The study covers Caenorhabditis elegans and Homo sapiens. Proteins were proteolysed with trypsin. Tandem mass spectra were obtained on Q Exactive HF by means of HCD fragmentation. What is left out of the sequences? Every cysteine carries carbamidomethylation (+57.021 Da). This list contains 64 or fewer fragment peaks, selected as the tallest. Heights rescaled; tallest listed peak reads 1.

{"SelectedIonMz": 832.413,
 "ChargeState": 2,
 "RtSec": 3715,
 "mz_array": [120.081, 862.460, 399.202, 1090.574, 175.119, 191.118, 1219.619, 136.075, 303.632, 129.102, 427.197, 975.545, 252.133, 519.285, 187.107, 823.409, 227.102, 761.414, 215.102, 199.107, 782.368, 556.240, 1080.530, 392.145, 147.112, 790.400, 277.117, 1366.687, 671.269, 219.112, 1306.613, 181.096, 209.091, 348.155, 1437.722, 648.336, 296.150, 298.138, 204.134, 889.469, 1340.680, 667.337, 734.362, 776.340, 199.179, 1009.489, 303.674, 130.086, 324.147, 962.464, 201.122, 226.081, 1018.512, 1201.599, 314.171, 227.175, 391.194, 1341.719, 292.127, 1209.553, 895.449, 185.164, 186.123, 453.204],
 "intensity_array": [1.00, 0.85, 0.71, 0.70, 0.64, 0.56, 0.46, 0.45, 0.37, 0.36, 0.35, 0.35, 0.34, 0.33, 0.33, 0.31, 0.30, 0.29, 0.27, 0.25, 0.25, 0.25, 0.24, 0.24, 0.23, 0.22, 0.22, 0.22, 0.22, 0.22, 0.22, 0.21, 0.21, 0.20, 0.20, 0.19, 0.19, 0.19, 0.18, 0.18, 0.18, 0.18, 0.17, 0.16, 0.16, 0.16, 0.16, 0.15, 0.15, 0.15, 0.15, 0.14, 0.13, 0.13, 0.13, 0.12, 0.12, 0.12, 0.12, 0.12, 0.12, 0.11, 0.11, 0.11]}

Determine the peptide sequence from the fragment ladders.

The precursor at m/z 832.413, charge 2+, has a neutral mass of 1662.811 Da.

y series, read from the C-terminus, beginning at water plus a proton (19.018):
y1 147.112: +128.094 = K
y ion 519.285: +372.173 = a mass that would fit W + W
y ion 648.336: +129.051 = E
y ion 761.414: +113.078 = L/I
y ion 862.460: +101.046 = T
y ion 975.545: +113.085 = L/I
y ion 1090.574: +115.029 = D
y ion 1219.619: +129.045 = E
y ion 1366.687: +147.068 = F
y ion 1437.722: +71.035 = A
Interval from the last y ion to the full peptide (MH+): 226.10 = a mass that would fit E + P

In the b series, reading runs from the N-terminus and begins at a proton (1.007):
b2 227.102: +226.095 = a mass that would fit E + P
b3 298.138: +71.036 = A

What the steps support is [226.095 Da]AFEDLTLE[372.173 Da]K; they leave the rest open. Any L could be I.

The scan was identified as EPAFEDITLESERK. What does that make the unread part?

The gap of 226.095 is EP, calculated 226.095.
The gap of 372.173 is SER, calculated 372.176.
Total: 1662.810 Da calculated, 1662.811 Da from the precursor.

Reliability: almost certain, 99%
Assigned peaks: imm(F) = 120.081 | y1-H2O = 129.102 | y1-NH3 = 130.086 | y1 = 147.112 | internal-AF-CO = 191.118 | a2 = 199.107 | b2-H2O = 209.091 | internal-AF = 219.112 | b2 = 227.102 | internal-FE = 277.117 | b3 = 298.138 | internal-AFE = 348.155 | internal-FED = 392.145 | b4-H2O = 427.197 | y4 = 519.285 | b5-H2O = 556.240 | y5 = 648.336 | b6-H2O = 671.269 | y6 = 761.414 | p-H2O++ = 823.409 | y7 = 862.460 | y8 = 975.545 | y9 = 1090.574 | y10-H2O = 1201.599 | y10 = 1219.619 | y11 = 1366.687 | y12 = 1437.722